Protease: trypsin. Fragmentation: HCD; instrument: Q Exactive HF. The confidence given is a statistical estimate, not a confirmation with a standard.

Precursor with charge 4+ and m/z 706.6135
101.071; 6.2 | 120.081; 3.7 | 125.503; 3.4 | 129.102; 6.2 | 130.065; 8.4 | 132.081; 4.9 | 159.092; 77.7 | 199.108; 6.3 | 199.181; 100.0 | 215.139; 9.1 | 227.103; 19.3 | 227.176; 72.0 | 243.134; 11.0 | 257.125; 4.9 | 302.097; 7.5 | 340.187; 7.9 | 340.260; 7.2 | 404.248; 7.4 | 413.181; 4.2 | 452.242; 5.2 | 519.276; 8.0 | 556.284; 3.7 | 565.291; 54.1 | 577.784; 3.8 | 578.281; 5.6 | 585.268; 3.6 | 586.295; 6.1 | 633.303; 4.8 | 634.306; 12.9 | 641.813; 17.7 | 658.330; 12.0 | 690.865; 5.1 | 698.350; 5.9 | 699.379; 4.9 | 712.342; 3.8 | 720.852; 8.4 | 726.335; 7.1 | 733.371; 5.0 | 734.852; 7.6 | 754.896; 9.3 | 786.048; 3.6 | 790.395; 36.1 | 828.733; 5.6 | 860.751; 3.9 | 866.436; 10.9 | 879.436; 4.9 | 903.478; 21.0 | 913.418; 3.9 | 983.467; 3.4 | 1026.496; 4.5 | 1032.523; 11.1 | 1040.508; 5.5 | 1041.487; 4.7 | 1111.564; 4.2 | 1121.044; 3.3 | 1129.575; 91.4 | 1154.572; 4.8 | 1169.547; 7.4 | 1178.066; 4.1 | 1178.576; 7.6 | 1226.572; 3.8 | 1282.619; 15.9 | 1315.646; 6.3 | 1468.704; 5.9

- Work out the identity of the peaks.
  - a2, 199.18
- y10, 1129.58
- imm W, 159.09
- b2, 227.18
- y10 2+, 565.29
- y7, 790.40
- y8, 903.48
- int. PE, 227.10
- y5, 634.31
- y11 2+, 658.33
- y9, 1032.52
- int. LE, 243.13
- y22 3+, 866.44
- b13 2+, 754.90
- int. LE-CO, 215.14
- y4, 519.28
- int. PEL, 340.19
- y20 2+ isotope, 1178.58
- y20-NH3 2+, 1169.55
- y3, 404.25
- b3, 340.26
- int. PE-CO, 199.11
- y11, 1315.65
- imm Q, 101.07
- y1-H2O, 129.10
- y21 3+, 828.73
- y8 2+, 452.24
- b12 2+, 690.87
- y6, 733.37
- int. QQ, 257.13
- y10-H2O, 1111.56
- int. WPE, 413.18
- y20 2+, 1178.07
- y10-H2O 2+, 556.28
- imm F, 120.08
- y19 2+, 1121.04

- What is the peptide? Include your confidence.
  ILLENGQSHLFQQWPELGVDDKEK [near certain, 99%]

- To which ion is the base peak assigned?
  The peak at m/z 199.181 is a2: the first 2 residues (IL), charge 1+, minus CO.

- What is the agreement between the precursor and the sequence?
  The expected m/z is 706.6133, making the error +0.3 ppm.

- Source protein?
  UDP-sugar pyrophosphorylase (USP, Q9C5I1), residues 33 to 56 (not unique: other genes encoding it, 3).